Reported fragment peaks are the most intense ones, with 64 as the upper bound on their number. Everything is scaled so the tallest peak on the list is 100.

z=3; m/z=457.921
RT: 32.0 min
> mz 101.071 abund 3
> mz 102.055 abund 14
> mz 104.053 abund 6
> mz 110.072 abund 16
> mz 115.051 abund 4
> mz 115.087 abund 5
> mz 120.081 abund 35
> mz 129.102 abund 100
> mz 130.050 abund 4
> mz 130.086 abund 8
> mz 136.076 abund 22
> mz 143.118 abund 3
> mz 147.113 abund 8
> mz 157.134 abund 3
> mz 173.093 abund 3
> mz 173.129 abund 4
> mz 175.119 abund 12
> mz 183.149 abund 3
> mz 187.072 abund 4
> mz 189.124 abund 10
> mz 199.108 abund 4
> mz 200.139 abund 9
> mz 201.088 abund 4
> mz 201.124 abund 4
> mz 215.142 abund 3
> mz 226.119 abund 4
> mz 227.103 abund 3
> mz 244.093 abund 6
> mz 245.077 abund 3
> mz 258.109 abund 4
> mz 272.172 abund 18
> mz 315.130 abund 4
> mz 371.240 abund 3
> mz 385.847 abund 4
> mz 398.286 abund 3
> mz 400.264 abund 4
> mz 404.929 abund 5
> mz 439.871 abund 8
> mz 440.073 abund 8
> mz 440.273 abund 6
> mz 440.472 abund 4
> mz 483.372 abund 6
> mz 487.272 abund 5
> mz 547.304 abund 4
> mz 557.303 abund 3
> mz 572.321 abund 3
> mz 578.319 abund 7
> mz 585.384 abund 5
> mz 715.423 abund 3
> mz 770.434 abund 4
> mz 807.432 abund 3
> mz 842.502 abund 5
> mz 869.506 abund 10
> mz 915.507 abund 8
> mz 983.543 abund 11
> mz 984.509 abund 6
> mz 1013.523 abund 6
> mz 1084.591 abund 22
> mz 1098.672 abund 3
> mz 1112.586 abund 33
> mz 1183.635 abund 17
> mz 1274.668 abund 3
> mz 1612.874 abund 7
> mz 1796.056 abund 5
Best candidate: AKVKVDEVGGEALG
Probability: 90%
Bond coverage: 6 of 13 | Source protein: Hemoglobin fetal subunit beta (P02081) | Measured neutral mass: 1370.741 Da | Order not fixed by the main ion series: A1-K2, V3-E7, L13-G14
Labelled peaks:
| m/z | ion |
|---|---|
| 189.124 | y2 +LG |
| 200.139 | b2 +AK |
| 770.434 | b7 |
| 869.506 | b8 +V |
| 983.543 | b10 +GG |
| 1112.586 | b11 +E |
| 1183.635 | b12 +A |
| 1084.591 | a11 |
| 102.055 | Imm-E |

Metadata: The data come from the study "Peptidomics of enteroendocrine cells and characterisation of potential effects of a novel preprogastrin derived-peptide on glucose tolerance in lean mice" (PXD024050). Organism of origin: Mus musculus. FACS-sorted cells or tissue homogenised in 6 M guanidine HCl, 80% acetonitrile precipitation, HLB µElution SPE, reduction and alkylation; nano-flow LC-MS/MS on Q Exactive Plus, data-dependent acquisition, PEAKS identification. The experiment did not involve protease digestion of the sample.